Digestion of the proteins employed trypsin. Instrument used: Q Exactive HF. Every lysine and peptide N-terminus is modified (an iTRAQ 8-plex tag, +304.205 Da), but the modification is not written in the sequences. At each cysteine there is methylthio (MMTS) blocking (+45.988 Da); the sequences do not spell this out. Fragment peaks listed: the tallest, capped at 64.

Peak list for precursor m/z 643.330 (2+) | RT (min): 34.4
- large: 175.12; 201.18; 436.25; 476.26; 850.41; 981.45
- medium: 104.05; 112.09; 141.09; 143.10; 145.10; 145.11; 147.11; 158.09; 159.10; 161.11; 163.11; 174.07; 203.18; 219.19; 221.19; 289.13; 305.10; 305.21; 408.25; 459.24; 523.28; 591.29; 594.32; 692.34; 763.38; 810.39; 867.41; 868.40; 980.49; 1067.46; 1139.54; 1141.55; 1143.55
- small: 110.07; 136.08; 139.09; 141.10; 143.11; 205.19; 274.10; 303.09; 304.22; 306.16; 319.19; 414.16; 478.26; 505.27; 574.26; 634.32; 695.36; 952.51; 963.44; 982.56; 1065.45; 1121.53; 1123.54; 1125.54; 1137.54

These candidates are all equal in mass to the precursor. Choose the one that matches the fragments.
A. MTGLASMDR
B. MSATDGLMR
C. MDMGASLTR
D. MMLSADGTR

Candidate B. Ion types: b and y; matched: 5 for A, 14 for B, 4 for C and 3 for D.

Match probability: 99%
Identified fragments:
- 104.05: M immonium
- 112.09: R-17 immonium
- 158.09: y1-17
- 175.12: y1
- 274.10: internal-TDG
- 289.13: y2-17
- 305.21: intact tag
- 306.16: y2
- 408.25: a1
- 436.25: b1
- 459.24: y4-17
- 476.26: y4
- 505.27: b2-18
- 523.28: b2
- 574.26: y5-17
- 591.29: y5
- 594.32: b3
- 634.32: parent-18^2
- 692.34: y6
- 695.36: b4
- 763.38: y7
- 810.39: b5
- 850.41: y8
- 867.41: b6
- 952.51: a7
- 980.49: b7